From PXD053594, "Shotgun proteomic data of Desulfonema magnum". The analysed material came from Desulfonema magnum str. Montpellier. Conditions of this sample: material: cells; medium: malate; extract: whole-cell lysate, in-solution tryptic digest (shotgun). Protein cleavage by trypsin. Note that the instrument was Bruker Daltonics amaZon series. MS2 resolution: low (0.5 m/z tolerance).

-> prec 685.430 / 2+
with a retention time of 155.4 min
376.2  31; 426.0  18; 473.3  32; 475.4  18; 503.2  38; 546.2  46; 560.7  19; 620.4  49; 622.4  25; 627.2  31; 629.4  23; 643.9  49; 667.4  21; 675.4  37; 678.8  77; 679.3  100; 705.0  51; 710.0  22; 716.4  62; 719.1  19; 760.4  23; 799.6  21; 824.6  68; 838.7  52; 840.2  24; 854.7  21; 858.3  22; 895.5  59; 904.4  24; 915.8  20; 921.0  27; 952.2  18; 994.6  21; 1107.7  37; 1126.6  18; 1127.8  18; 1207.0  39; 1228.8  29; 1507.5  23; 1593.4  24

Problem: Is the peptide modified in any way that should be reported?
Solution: Modifications to report: none.

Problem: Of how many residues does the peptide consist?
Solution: Residues: 12.

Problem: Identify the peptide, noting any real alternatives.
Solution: YVLVAPIWAIPK
Probability correct: 99%
Next best: none

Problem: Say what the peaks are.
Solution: 376.2: b3, 475.4: b4, 546.2: b5, 824.6: y7, 895.5: y8, 994.6: y9, 1107.7: y10, 1126.6: b10, 1207.0: y11